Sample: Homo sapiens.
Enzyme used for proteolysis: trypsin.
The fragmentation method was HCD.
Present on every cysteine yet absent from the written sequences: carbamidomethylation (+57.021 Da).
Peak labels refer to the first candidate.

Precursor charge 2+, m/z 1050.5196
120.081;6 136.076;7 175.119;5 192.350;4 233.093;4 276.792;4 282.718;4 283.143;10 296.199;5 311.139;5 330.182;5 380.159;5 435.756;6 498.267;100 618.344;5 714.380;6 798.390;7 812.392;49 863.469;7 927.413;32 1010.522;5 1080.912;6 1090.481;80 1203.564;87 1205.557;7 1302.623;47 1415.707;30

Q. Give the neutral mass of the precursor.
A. In daltons, 2099.025, from (m/z − 1.00728) × 2.

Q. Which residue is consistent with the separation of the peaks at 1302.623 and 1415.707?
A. The observed gap, 113.084, agrees with the residue mass of leucine or isoleucine (L/I), 113.084.

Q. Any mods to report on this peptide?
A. No modifications to list.

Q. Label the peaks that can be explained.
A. 175.119: y1; 498.267: y4; 812.392: y7; 927.413: y8; 1090.481: y9; 1203.564: y10; 1302.623: y11; 1415.707: y12; 311.139: b2; 798.390: b7; 380.159: b3-H2O; 283.143: a2; 120.081: immonium F; 136.076: immonium Y

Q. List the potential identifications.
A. {"FYSSSLLVIYDGQEPPER": "99%"}

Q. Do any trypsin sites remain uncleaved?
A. No.

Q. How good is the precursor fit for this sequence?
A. Referenced to the computed m/z of 1050.5178, the error is +1.7 ppm.

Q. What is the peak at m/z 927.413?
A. Ion: y8. m/z: 927.413. Corresponds to the last 8 residues (DGQEPPER), charge 1+.

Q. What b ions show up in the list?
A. b2 and b7.